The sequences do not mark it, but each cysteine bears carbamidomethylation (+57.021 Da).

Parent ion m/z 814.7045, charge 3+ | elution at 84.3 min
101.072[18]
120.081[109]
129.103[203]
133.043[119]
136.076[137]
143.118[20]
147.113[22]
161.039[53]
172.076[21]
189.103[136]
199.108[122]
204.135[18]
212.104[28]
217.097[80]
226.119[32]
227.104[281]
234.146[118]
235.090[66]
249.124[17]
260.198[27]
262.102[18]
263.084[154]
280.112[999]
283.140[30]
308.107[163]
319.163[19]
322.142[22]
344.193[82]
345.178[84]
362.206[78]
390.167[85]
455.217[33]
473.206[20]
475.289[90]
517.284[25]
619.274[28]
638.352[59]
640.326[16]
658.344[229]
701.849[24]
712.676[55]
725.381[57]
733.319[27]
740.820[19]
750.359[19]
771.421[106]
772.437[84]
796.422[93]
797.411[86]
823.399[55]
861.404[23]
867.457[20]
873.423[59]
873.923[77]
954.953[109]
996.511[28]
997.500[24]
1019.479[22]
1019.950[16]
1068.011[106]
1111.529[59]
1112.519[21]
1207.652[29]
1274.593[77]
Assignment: CFPEYTGANKYDEAASYIQSK [confident, 99%]
Modified residues: only the fixed ones
Elemental formula: C108H156N26O37S
Mass error: +2.9 ppm
Bonds covered: 16 of 20
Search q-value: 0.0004
Protein: Guanine nucleotide-binding protein G(i) subunit alpha-2 (GNAI2, P04899)
Residues: 287-307
Species: Homo sapiens
Precursor neutral mass: 2441.092 Da
Termini: one end was not made by the enzyme
Residues whose order the peaks leave open: C1-F2, T6-N9
Peak annotations: 147.113 (y1) | 234.146 (y2) | 362.206 (y3) | 475.289 (y4) | 638.352 (y5) | 725.381 (y6) | 796.422 (y7) | 867.457 (y8) | 996.511 (y9) | 1111.529 (y10) | 1274.593 (y11) | 701.849 (y12^2) | 873.423 (y16^2) | 954.953 (y17^2) | 1019.479 (y18^2) | 1068.011 (y19^2) | 308.107 (b2) | 129.103 (y1-18) | 344.193 (y3-18) | 345.178 (y3-17) | 750.359 (y13-17^2) | 133.043 (a1) | 280.112 (a2) | 199.108 (int PE-28) | 227.104 (int PE) | 322.142 (int YTG) | 390.167 (int PEY) | 619.274 (int PEYTGA) | 101.072 (imm. Q) | 120.081 (imm. F) | 136.076 (imm. Y) | 873.923 (y16^2 iso1)

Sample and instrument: The sample was obtained from Homo sapiens. Sample details: material: brain tumor tissue; clinical group: meningioma. The sample was digested using trypsin. Instrument: Q Exactive; fragmentation: HCD.